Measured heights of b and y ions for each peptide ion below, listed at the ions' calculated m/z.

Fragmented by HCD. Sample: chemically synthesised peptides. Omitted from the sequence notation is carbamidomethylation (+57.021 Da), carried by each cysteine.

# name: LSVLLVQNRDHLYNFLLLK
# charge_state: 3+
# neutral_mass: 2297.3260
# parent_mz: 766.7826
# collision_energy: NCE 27
peak_mz	RA	Ion
147.113	16	y1+
201.123	17	b2+
260.197	12	y2+
300.192	22	b3+
373.281	5	y3+
413.276	19	b4+
486.365	4	y4+
526.360	5	b5+
625.428	4	b6+
638.358	12	y10++
694.904	7	b12++
747.476	4	y6+
773.430	12	y12++
776.436	6	b13++
833.457	11	b14++
837.460	40	y13++
886.994	97	y14++
906.991	23	b15++
910.540	17	y7+
943.536	100	y15++
963.533	35	b16++
1000.078	80	y16++
1020.075	33	b17++
1023.624	4	y8+
1049.612	40	y17++
1076.618	8	b18++
1093.128	46	y18++
1138.658	4	b10+
1275.710	4	y10+

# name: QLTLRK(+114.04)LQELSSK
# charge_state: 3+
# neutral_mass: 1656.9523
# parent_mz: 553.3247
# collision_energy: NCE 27
peak_mz	RA	Ion
147.113	5	y1+
234.145	5	y2+
242.150	9	b2+
321.177	9	y3+
343.198	2	b3+
346.185	2	y6++
402.727	1	y7++
427.764	1	b6++
434.261	10	y4+
484.306	3	b7++
523.796	2	y8++
563.304	19	y5+
601.846	21	y9++
612.383	3	b5+
658.388	19	y10++
691.362	26	y6+
708.912	100	y11++
756.431	3	b12++
765.454	14	y12++
804.446	5	y7+
854.521	1	b6+

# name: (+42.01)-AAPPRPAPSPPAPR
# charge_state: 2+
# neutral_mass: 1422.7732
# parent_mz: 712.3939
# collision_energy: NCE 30
peak_mz	RA	Ion
175.119	21	y1+
185.092	6	b2+
272.172	21	y2+
282.145	12	b3+
352.198	8	b7++
440.262	4	y4+
535.299	39	b5+
537.314	24	y5+
571.825	6	y11++
620.352	65	y12++
655.870	9	y13++
703.389	54	b7+
721.399	21	y7+
887.473	61	b9+
889.489	100	y9+
1152.616	58	b12+

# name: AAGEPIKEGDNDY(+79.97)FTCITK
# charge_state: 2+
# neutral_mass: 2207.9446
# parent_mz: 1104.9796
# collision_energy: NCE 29
peak_mz	RA	Ion
200.103	6	b3+
248.160	15	y2+
329.146	4	b4+
361.245	6	y3+
521.275	8	y4+
539.282	8	b6+
622.323	7	y5+
794.322	6	b14++
796.420	18	b8+
835.842	23	y13++
940.910	100	y15++
968.468	15	b10+
1012.421	13	y7+
1033.943	29	y17++
1197.538	6	b12+
1241.491	13	y9+
1413.539	28	y11+
1542.582	16	y12+
1670.677	14	y13+

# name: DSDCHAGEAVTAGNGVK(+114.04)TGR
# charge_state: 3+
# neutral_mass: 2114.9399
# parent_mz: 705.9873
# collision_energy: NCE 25
peak_mz	RA	Ion
232.140	16	y2+
333.188	36	y3+
423.233	13	y7++
451.744	26	y8++
472.164	47	b9++
487.262	12	y9++
521.698	35	b10++
537.786	46	y10++
572.222	70	b11++
575.326	68	y4+
607.741	14	b12++
636.251	39	b13++
674.394	23	y5+
686.220	15	b6+
721.784	35	b15++
731.416	49	y6+
845.459	37	y7+
892.387	22	b17++
902.480	100	y8+
943.321	53	b9+
973.517	38	y9+
1042.389	66	b10+
1074.565	57	y10+
1143.437	16	b11+
1214.474	25	b12+
1271.496	24	b13+

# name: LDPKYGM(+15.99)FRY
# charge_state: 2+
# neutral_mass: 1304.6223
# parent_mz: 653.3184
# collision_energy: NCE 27
peak_mz	RA	Ion
229.118	2	b2+
490.737	5	y7++
539.263	100	y8++
596.776	3	y9++
617.329	1	b5+
689.308	8	y5+
852.371	22	y6+
980.466	3	y7+
1077.519	4	y8+

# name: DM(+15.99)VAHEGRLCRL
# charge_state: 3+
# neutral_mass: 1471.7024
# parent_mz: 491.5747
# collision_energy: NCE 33
peak_mz	RA	Ion
132.102	4	y1+
263.070	34	b2+
362.138	7	b3+
387.724	17	y6++
448.234	2	y3+
452.245	12	y7++
520.775	43	y8++
556.293	100	y9++
605.827	83	y10++

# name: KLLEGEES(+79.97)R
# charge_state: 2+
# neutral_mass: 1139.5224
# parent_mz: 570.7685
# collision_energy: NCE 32
peak_mz	RA	Ion
175.119	31	y1+
242.186	100	b2+
342.117	12	y2+
355.270	75	b3+
484.313	37	b4+
657.224	37	y5+
670.377	12	b6+
786.267	25	y6+
799.420	6	b7+
899.351	81	y7+
1012.435	31	y8+

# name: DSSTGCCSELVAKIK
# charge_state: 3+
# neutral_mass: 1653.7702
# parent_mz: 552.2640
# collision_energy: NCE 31
peak_mz	RA	Ion
147.113	23	y1+
203.066	46	b2+
260.197	24	y2+
279.702	6	y5++
290.098	2	b3+
336.244	7	y6++
388.292	17	y3+
444.282	6	y8++
459.329	55	y4+
524.297	19	y9++
558.397	48	y5+
604.312	39	y10++
632.823	100	y11++
671.481	32	y6+
683.347	70	y12++
726.863	81	y13++
770.379	5	y14++
800.524	13	y7+
887.556	20	y8+
1047.587	19	y9+
1207.617	2	y10+
1264.639	5	y11+

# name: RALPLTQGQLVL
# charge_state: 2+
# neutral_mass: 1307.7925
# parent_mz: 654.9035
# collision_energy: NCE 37
peak_mz	RA	Ion
132.102	18	y1+
231.170	17	y2+
326.711	10	b6++
341.230	37	b3+
419.251	18	b8++
483.280	7	b9++
539.822	14	b10++
551.366	47	b5+
652.414	35	b6+
780.473	22	b7+
837.494	20	b8+
965.553	100	b9+
1078.637	41	b10+

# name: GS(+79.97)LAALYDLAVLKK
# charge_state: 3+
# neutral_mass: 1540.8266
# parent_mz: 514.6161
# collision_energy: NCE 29
peak_mz	RA	Ion
147.113	40	y1+
225.027	5	b2+
275.208	21	y2+
279.702	10	y5++
336.244	33	y6++
388.292	26	y3+
393.758	15	y7++
475.289	24	y8++
487.360	59	y4+
531.832	34	y9++
558.397	100	y5+
567.350	40	y10++
602.869	61	y11++
671.481	40	y6+
786.508	61	y7+
949.572	32	y8+
1062.656	10	y9+